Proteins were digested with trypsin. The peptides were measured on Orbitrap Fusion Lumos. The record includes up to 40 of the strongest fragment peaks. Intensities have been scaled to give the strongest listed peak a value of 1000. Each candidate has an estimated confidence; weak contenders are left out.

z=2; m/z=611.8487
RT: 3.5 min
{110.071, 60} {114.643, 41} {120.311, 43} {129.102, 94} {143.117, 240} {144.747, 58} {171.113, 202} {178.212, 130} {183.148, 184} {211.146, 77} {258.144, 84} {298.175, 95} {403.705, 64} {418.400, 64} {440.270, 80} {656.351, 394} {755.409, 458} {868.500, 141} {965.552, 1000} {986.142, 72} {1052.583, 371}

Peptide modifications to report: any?
No, none.

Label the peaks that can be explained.
y3 +HRK 440.270
y5 +SE 656.351
y6 +V 755.409
y7 +I 868.500
y8 +P 965.552
y9 +S 1052.583
b2 +GI 171.113
b3 +S 258.144
y1-H2O 129.102
a2 143.117
internal PI-CO 183.148
internal PI 211.146
internal ISP 298.175
immonium H 110.071

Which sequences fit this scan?
GISPIVSEHRK, probability 99%

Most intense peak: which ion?
That's y8 at m/z 965.552, in other words the last 8 residues (PIVSEHRK), charge 1+.